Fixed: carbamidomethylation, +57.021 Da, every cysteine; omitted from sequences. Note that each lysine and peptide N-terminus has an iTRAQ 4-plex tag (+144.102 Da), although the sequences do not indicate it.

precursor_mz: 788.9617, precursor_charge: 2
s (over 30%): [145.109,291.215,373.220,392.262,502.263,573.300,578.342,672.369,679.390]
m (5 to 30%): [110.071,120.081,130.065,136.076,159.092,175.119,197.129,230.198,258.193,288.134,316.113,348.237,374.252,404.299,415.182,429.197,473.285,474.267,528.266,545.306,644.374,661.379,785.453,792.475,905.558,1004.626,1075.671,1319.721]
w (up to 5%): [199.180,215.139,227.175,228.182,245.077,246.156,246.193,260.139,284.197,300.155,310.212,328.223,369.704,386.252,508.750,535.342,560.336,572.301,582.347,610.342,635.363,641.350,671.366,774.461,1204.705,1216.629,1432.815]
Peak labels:
291.215,y1 +K
392.262,y2 +T
578.342,y3 +W
679.390,y4 +T
792.475,y5 +I
905.558,y6 +L
1004.626,y7 +V
1075.671,y8 +A
1204.705,y9 +E
1319.721,y10 +D
258.193,b1 +I
373.220,b2 +D
502.263,b3 +E
573.300,b4 +A
672.369,b5 +V
785.453,b6 +L
374.252,y2-H2O
560.336,y3-H2O
661.379,y4-H2O
774.461,y5-H2O
230.198,a1
474.267,a3
545.306,a4
644.374,a5
197.129,IT-H2O internal
199.180,LI-CO internal
215.139,IT internal
227.175,LI internal
245.077,DE internal
260.139,TW-CO internal
284.197,AVL internal
288.134,TW internal
300.155,EAV internal
310.212,LIT-H2O internal
316.113,DEA internal
328.223,LIT internal
415.182,DEAV internal
159.092,immonium W
145.109,intact tag
What it could be: {"IDEAVLITWTK": "secure"}
Elemental formula: C68[13C]6H121N15[15N]2O20
Precursor error: -1.7 ppm
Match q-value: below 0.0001
Source protein: Hexokinase-1 (Hk1, P17710)
Species: Mus musculus
Precursor neutral mass: 1575.909 Da

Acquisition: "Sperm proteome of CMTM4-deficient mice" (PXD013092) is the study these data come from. Species sampled: Mus musculus. Conditions of this sample: material: sperm; itraq mix: Cmtm4 knockout and wild type. Proteins were digested with trypsin. Data acquired on Q Exactive.